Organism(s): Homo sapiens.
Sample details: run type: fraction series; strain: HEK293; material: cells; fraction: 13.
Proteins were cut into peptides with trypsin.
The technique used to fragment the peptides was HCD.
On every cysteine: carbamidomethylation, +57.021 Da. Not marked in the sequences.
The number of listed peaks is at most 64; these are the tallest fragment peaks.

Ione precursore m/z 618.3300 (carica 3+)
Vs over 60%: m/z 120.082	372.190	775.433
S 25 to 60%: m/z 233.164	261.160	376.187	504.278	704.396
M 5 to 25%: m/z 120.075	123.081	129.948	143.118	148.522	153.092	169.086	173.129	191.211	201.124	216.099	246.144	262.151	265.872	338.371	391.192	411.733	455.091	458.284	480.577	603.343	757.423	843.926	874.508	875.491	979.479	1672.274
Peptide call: LFDIFSQQVATVIQ[Deamidated]SR (very high)
Mods: deamidation on Q14
Monoisotopic mass: 1851.9731 Da
Precursor error: -2.6 ppm
Cleavages seen: 9 of 15
Source protein: Vacuolar protein sorting-associated protein 35 (VPS35, Q96QK1)
Protein positions: 324-339
Organism: Homo sapiens
Observed mass: 1851.968 Da
Residues the ladder does not order: L1-F2, I4-Q8, S15-R16
Explained peaks:
y7 775.433
immonium F 120.082
y6 704.396
y4 504.278
b3 376.187
b2 261.160
a2 233.164
y7-H2O 757.423
y8 874.508
y5 603.343
y2 262.151
b8 979.479
int. TV 201.124
int. SQ 216.099
y3 391.192
int. TV-CO 173.129